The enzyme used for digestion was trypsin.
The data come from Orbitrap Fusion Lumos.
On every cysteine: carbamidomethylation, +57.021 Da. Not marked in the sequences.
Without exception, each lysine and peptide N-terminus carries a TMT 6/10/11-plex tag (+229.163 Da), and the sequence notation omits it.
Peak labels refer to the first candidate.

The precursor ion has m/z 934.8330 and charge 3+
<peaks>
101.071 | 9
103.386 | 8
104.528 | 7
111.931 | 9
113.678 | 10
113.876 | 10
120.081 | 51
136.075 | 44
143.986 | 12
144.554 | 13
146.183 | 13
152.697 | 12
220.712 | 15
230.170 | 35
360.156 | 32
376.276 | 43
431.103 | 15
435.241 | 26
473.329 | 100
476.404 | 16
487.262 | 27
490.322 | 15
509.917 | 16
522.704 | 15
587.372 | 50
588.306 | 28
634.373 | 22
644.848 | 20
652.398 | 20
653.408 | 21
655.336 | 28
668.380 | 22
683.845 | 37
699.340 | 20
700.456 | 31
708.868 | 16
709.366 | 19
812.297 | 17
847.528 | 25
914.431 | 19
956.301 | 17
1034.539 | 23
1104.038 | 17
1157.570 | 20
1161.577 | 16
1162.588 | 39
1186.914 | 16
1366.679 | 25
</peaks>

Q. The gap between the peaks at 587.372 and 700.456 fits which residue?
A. The gap is 113.084, which matches leucine or isoleucine (L/I), residue mass 113.084.

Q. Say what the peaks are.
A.
Imm-Q: 101.07
Imm-F: 120.08
Imm-Y: 136.08
tag ion: 230.17
y1: 376.28
y2: 473.33
b2: 490.32
y3: 587.37
b4: 634.37
y4: 700.46
y5: 847.53
b8: 1034.54
b9: 1162.59
b11: 1366.68

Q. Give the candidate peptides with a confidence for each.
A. IFSGPSSEQFGYAVQQFINPK, 99%

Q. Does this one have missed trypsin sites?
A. Count: 0.

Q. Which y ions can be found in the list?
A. y1, y2, y3, y4 and y5.

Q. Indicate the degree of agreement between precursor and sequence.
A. The calculated m/z comes out at 934.8337, for an error of -0.8 ppm.

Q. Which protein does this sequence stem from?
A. VWFA domain-containing protein (ITGA2, A0ABI7XWL7), residues 35 to 55.